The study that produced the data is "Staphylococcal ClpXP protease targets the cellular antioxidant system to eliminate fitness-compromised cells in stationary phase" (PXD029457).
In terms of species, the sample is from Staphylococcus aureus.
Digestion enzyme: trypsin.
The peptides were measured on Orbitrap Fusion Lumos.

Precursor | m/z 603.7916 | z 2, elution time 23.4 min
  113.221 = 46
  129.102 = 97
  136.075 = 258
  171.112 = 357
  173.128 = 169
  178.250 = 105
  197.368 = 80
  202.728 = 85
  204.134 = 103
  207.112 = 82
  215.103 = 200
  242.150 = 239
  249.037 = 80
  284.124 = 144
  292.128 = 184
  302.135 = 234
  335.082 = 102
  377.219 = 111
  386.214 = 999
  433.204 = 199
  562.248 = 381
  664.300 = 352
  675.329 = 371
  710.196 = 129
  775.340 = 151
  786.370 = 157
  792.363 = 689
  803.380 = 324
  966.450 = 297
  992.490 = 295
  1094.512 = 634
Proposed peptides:
1) VDSIQYDPNR | high
Modified residues: none
Calculated monoisotopic mass: 1205.5677 Da
Mass error: +0.8 ppm
Backbone bonds with an ion: 5 of 9
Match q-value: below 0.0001
Fragment ions: immonium Y 136.075, b2 215.103, internal IQ 242.150, b3-H2O 284.124, internal QY 292.128, b3 302.135, y3 386.214, y5 664.300, y6-NH3 775.340, y6 792.363